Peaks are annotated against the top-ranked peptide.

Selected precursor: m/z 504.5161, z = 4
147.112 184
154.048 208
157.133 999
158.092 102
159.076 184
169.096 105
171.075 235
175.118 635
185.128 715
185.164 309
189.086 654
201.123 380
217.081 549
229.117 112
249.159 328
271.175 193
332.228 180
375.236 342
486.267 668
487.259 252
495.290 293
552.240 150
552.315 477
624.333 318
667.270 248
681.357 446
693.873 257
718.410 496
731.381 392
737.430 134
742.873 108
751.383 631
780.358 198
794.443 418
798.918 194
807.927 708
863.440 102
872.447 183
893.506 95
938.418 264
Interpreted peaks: y1 147.112 | y2 332.228 | y3 495.290 | y4 552.315 | y5 681.357 | y6 794.443 | y7 893.506 | y11++ 693.873 | y12++ 751.383 | y13++ 807.927 | y14++ 872.447 | b2 185.128 | y12-NH3++ 742.873 | y13-H2O++ 798.918 | y14-H2O++ 863.440 | a2 157.133 | internal AS 159.076 | internal SE-CO 189.086 | internal LD-CO 201.123 | internal SE 217.081 | internal LD 229.117
Putative IDs:
1. LASELDHVQEVLEGYK[+57.0215]K - 85%
Modifications: carbamidomethylation on K16; Formula: C89H143N23O30; Monoisotopic mass: 2014.0371 Da; Explained intensity: 59%; Backbone bonds with an ion: 12 of 16; Measured neutral mass: 2014.035 Da; Order not fixed by the main ion series: L1-A2, H7-E10

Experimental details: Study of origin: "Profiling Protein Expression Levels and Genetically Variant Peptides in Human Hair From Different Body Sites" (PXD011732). The origin of the sample is Homo sapiens. Protease used: trypsin. Which instrument and fragmentation? Q Exactive and HCD.